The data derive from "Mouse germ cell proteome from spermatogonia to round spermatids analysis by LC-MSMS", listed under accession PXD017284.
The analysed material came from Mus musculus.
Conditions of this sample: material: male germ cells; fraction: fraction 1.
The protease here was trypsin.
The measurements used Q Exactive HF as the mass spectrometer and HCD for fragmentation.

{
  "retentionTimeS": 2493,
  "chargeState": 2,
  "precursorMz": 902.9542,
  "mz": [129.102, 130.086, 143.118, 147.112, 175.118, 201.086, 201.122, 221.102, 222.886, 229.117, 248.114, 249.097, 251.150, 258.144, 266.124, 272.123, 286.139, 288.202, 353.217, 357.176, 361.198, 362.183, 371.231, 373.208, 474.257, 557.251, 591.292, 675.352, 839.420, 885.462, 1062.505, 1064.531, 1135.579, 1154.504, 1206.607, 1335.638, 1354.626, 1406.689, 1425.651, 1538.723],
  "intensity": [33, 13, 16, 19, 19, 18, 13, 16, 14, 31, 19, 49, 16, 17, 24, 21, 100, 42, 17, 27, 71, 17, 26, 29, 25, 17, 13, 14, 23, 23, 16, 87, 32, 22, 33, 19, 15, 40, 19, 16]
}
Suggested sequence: IDGIAEAAPQHLDTPEK
Conf.: very strong, 99%
Modified residues: none; Elemental formula: C78H125N21O28; Intensity explained: 57%; Backbone bonds with an ion: 11 of 16; Protein match: Pseudouridylate synthase RPUSD2 (Rpusd2, Q149F1); Order taken from the database: I1-D2, P9-Q10, H11-D13, P15-E16
Matched peaks:
286.139: b3+
1064.531: y9+
1406.689: y13+
1206.607: y11+
129.102: y1-H2O+
1135.579: y10+
229.117: b2+
373.208: y3+
357.176: int. DGIA
474.257: y4+
266.124: int. QH
839.420: y7+
272.123: int. AEA
147.112: y1+
1335.638: y12+
201.086: int. AE
258.144: a3+
251.150: int. HL
201.122: a2+
130.086: y1-NH3+